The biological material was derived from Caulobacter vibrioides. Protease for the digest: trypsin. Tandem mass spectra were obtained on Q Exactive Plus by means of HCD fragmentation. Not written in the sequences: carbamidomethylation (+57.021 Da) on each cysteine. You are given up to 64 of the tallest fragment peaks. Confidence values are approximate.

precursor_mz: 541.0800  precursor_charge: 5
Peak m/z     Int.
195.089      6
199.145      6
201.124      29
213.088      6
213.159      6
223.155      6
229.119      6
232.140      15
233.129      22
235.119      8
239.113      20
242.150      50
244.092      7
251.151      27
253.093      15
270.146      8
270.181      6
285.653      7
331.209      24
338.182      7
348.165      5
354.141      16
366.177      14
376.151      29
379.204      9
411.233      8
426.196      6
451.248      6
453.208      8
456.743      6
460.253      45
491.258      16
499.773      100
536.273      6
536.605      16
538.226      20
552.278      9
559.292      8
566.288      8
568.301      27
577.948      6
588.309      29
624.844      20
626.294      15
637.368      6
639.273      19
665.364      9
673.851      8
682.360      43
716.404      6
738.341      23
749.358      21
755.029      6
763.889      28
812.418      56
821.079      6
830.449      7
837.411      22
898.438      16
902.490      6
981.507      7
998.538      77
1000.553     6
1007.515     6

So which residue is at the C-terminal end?
Arginine, R.

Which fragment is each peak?
  199.145 int VV
  201.124 int VT
  213.088 int DP
  213.159 int LV
  223.155 int IH-28
  229.119 int DI
  232.140 y2
  235.119 int HP
  239.113 int TH
  242.150 b3
  251.151 int IH
  253.093 int HD
  270.181 int GLV
  285.653 y5-18^2
  331.209 y3
  338.182 int VTH
  354.141 int THD
  366.177 int HDI
  376.151 int DPY
  379.204 y10^3
  411.233 int PANK
  451.248 y8^2
  453.208 int VTHD
  460.253 y4
  491.258 y9-17^2
  499.773 y9^2
  559.292 y10-18^2
  568.301 y10^2
  588.309 y5
  624.844 y11^2
  626.294 int PYDIH
  673.851 y12-17^2
  682.360 y12^2
  716.404 y6
  763.889 y13^2
  812.418 y14^2
  830.449 y7
  898.438 y16^2
  981.507 y9-17
  998.538 y9

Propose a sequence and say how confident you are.
AGLVVTHDIGDPYDIHPANKQEVGR
Confidence in the match: near certain